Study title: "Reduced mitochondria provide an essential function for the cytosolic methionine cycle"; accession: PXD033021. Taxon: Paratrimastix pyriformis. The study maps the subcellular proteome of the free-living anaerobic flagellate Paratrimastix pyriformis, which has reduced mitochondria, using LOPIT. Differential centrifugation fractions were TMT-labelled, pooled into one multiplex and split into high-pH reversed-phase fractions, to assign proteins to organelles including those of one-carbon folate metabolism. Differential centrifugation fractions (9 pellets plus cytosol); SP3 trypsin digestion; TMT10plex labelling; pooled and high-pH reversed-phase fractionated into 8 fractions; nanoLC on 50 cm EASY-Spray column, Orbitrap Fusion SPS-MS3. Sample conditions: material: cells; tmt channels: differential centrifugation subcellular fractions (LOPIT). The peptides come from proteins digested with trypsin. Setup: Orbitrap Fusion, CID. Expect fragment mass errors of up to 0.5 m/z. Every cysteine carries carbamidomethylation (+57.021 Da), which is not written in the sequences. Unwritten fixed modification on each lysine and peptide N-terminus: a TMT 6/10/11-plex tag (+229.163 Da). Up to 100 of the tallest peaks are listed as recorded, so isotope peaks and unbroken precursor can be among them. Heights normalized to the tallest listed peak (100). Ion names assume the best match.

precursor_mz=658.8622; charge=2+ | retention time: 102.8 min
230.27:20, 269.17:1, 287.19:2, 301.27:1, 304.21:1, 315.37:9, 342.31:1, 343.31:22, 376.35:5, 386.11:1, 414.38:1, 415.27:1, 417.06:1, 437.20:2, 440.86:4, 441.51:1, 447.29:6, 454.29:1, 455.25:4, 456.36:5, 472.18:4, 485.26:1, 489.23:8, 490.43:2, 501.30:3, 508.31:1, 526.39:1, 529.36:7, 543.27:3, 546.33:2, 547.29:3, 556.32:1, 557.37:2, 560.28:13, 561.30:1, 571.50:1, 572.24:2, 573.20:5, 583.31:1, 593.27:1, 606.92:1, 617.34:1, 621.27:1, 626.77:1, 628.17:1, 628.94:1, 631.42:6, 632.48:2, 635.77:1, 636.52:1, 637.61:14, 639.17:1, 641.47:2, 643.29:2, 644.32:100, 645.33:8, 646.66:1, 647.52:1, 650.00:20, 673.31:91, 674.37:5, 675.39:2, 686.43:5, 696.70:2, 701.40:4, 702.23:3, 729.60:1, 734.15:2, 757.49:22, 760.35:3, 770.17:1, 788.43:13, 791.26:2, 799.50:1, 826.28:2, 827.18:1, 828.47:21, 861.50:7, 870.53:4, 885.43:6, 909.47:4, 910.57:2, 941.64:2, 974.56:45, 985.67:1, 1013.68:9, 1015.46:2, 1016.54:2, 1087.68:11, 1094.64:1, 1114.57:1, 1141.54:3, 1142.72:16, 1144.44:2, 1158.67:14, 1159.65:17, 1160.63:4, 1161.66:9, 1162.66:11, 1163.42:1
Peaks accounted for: 489.23 -> y(4); 560.28 -> y(5); 673.31 -> y(6); 788.43 -> y(7); 974.56 -> y(8); 343.31 -> b(1); 529.36 -> b(2); 644.32 -> b(3); 757.49 -> b(4); 828.47 -> b(5); 885.43 -> b(6); 1013.68 -> b(7); 1142.72 -> b(8); 287.19 -> y(2)-NH3; 472.18 -> y(4)-NH3; 543.27 -> y(5)-NH3; 315.37 -> a(1); 501.30 -> a(2); 650.00 -> precursor-H2O^2+; 490.43 -> y(4) M+1; 561.30 -> y(5) M+1; 645.33 -> b(3) M+1; 674.37 -> y(6) M+1
Putative peptide: LWDIAGQER (confidence 99%)
Modifications: only the fixed ones; Formula: C56[13C]4H94N15[15N]O17; Calculated mass: 1315.7087 Da; Precursor error: +0.8 ppm; Matched intensity: 64%; Bonds covered: 8 of 8